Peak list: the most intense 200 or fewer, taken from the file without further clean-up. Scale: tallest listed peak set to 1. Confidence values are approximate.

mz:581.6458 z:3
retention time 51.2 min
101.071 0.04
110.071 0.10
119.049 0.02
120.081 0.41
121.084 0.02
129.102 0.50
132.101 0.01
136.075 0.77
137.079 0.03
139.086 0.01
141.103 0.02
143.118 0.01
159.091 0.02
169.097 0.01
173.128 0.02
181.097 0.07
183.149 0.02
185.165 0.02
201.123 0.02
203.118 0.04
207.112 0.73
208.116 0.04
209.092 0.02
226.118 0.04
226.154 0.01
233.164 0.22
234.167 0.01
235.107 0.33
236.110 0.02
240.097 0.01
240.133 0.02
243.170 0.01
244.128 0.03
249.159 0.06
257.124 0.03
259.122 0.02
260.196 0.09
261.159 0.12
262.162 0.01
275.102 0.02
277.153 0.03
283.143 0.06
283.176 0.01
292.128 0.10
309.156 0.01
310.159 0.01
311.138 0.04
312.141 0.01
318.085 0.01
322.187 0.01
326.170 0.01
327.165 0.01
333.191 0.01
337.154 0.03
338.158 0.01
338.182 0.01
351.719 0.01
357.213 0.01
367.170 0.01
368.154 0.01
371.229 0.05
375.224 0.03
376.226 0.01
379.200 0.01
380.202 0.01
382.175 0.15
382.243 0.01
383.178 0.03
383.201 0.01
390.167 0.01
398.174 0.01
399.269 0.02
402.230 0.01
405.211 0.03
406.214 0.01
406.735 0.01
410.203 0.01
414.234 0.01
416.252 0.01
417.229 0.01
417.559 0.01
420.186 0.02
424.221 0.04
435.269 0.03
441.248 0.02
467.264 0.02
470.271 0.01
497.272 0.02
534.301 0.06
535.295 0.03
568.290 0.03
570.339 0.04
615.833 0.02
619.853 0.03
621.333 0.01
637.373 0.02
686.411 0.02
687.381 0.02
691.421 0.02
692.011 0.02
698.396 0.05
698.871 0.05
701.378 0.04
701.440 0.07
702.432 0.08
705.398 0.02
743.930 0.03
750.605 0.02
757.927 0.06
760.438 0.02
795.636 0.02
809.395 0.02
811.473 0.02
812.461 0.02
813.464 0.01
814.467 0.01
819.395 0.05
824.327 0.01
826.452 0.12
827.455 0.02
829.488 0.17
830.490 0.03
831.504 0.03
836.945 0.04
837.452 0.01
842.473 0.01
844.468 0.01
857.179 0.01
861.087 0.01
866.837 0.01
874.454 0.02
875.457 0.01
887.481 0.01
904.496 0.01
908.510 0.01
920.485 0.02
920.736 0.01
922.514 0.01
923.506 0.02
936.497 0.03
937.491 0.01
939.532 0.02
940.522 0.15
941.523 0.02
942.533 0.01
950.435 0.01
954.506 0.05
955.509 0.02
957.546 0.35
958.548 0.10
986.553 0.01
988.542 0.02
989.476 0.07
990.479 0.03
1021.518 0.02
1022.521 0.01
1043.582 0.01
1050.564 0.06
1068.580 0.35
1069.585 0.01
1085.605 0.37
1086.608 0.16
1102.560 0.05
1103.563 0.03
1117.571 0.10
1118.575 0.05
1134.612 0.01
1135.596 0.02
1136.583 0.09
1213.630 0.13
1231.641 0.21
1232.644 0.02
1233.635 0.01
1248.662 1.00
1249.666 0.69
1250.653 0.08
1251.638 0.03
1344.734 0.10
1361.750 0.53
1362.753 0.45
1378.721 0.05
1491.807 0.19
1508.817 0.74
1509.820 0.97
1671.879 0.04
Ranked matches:
  AYFLYQQQGRLDKL: near certain
Calculated monoisotopic mass: 1741.9152 Da | Precursor error: +0.2 ppm | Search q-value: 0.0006
Identified fragments:
mz,ion
132.101,y1
260.196,y2
375.224,y3
829.488,y7
957.546,y8
1085.605,y9
1248.662,y10
1361.750,y11
1508.817,y12
1671.879,y13
235.107,b2
382.175,b3
243.170,y2-NH3
357.213,y3-H2O
811.473,y7-H2O
812.461,y7-NH3
406.735,y7-NH3²⁺
939.532,y8-H2O
940.522,y8-NH3
470.271,y8-H2O²⁺
1068.580,y9-NH3
534.301,y9-H2O²⁺
1231.641,y10-NH3
615.833,y10-H2O²⁺
1344.734,y11-NH3
207.112,a2
233.164,int FL-CO
244.128,int DK
249.159,int LY-CO
257.124,int QQ
261.159,int FL
277.153,int LY
283.143,int YF-CO
292.128,int YQ
311.138,int YF
405.211,int LYQ
420.186,int YQQ
424.221,int YFL
101.071,imm. Q
120.081,imm. F
136.075,imm. Y
121.084,imm. F iso1
137.079,imm. Y iso1
208.116,a2 iso1
234.167,int FL-CO iso1
236.110,b2 iso1
262.162,int FL iso1
312.141,int YF iso1
376.226,y3 iso1
383.178,b3 iso1
406.214,int LYQ iso1
813.464,y7-NH3 iso1
814.467,y7-NH3 iso2
830.490,y7 iso1
941.523,y8-NH3 iso1
942.533,y8-NH3 iso2
958.548,y8 iso1
1069.585,y9-NH3 iso1
1086.608,y9 iso1
1232.644,y10-NH3 iso1
1249.666,y10 iso1
1362.753,y11 iso1
1509.820,y12 iso1

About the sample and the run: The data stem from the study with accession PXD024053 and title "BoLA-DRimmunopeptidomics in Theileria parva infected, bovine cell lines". Sample from Bos taurus. Sample preparation did not include digestion with a protease.